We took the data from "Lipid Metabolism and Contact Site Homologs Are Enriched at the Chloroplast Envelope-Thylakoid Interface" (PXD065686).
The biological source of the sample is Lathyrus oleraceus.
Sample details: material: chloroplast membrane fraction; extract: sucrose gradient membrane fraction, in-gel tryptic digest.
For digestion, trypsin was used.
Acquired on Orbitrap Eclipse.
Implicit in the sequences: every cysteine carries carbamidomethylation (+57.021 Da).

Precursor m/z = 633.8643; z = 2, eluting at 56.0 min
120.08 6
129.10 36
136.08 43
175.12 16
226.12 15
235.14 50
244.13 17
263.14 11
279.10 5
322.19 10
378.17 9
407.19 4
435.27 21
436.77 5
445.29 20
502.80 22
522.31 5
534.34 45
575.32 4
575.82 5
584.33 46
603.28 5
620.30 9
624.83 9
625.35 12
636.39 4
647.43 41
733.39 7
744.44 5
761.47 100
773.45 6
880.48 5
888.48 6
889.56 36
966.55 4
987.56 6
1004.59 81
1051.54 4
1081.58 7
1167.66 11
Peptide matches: {"VYDKNIVLFR": "99%"}
Share of listed intensity explained: 86%
Backbone bonds with an ion: 9 of 9
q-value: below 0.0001
Measured neutral mass: 1265.714 Da
Assignments:
120.08 6 F immonium
129.10 36 n/a
136.08 43 Y immonium
175.12 16 y1
226.12 15 n/a
235.14 50 a2
244.13 17 internal DK
263.14 11 b2
279.10 5 internal YD
322.19 10 y2
378.17 9 b3
407.19 4 internal YDK
435.27 21 y3
436.77 5 y7-NH3(2+)
445.29 20 y7(2+)
502.80 22 y8(2+)
522.31 5 n/a
534.34 45 y4
575.32 4 n/a
575.82 5 y9-NH3(2+)
584.33 46 y9(2+)
603.28 5 b5-NH3
620.30 9 b5
624.83 9 n/a
625.35 12 precursor-NH3(2+)
636.39 4 n/a
647.43 41 y5
733.39 7 b6
744.44 5 y6-NH3
761.47 100 y6
773.45 6 n/a
880.48 5 n/a
888.48 6 n/a
889.56 36 y7
966.55 4 n/a
987.56 6 y8-NH3
1004.59 81 y8
1051.54 4 n/a
1081.58 7 n/a
1167.66 11 y9